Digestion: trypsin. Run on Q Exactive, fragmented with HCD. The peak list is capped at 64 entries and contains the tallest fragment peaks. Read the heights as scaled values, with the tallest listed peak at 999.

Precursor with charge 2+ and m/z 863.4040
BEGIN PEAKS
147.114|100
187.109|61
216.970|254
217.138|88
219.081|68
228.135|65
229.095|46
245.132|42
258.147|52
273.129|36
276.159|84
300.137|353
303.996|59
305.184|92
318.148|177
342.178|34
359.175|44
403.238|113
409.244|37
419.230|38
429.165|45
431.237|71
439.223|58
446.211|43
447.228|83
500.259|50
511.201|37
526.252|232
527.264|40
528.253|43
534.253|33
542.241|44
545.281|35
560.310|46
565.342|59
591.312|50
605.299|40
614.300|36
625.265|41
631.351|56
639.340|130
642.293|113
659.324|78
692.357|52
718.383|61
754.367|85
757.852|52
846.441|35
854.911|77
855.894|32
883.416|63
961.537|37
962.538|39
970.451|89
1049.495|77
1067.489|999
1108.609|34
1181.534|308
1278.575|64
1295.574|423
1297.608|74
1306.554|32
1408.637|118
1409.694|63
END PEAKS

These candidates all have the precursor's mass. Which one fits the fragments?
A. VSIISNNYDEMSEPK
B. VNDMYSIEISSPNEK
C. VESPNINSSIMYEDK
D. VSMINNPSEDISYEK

Answer: D
Matched ions (b and y): 2 for A, 2 for B, 2 for C and 18 for D.

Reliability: near certain, 99%
Ions assigned: y1 (147.114), y2 (276.159), y3 (439.223), y4 (526.252), y5 (639.340), y6 (754.367), y7 (883.416), y8 (970.451), y9 (1067.489), y9++ (534.253), y10 (1181.534), y11 (1295.574), y12 (1408.637), b2 (187.109), b3 (318.148), b4 (431.237), b5 (545.281), b6 (659.324), y2-H2O (258.147), y9-H2O (1049.495), y11-NH3 (1278.575), b3-H2O (300.137), b5-H2O (527.264), b5-NH3 (528.253), b6-NH3 (642.293), a4 (403.238), prec-NH3++ (854.911), MI-CO internal (217.138), SM internal (219.081), IN internal (228.135), NN internal (229.095), MI internal (245.132), INN internal (342.178), MIN internal (359.175), PSED internal (429.165), SMIN internal (446.211)